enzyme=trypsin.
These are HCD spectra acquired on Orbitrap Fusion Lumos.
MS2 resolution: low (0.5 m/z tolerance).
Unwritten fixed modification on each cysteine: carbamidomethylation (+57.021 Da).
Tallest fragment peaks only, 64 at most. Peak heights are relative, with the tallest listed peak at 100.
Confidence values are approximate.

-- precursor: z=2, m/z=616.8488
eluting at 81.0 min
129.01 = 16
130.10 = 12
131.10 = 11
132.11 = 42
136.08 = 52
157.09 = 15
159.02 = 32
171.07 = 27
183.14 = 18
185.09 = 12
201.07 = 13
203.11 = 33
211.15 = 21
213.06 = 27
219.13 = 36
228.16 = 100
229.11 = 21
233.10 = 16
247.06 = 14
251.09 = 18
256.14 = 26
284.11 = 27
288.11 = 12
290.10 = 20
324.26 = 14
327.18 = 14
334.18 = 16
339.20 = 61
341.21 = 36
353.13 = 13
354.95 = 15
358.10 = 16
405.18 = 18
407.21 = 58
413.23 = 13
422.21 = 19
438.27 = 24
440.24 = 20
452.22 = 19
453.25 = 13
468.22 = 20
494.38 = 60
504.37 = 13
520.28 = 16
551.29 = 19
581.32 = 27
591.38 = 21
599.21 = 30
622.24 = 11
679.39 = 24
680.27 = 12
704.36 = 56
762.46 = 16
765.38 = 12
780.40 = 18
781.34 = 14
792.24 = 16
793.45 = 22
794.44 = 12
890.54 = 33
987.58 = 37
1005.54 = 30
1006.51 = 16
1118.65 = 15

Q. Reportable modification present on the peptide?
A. None.

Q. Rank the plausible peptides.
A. INLPIQTYSAL
Certainty: confident, 99%

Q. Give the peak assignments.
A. 132.11 -> y1, 136.08 -> imm(Y), 185.09 -> y2-H2O, 203.11 -> y2, 211.15 -> b2-NH3, 228.16 -> b2, 290.10 -> y3, 324.26 -> b3-NH3, 341.21 -> b3, 438.27 -> b4, 453.25 -> y4, 551.29 -> b5, 679.39 -> b6, 680.27 -> b6 13C, 762.46 -> b7-H2O, 780.40 -> b7, 1005.54 -> y9, 1006.51 -> y9 13C

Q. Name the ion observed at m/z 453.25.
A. The peak at m/z 453.25 is y4: the last 4 residues (YSAL), charge 1+.

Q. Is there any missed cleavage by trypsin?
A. The peptide contains none.

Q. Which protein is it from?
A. Desmin (DES, P17661), residues 416 to 426.

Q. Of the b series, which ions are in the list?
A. b2, b3, b4, b5, b6 and b7.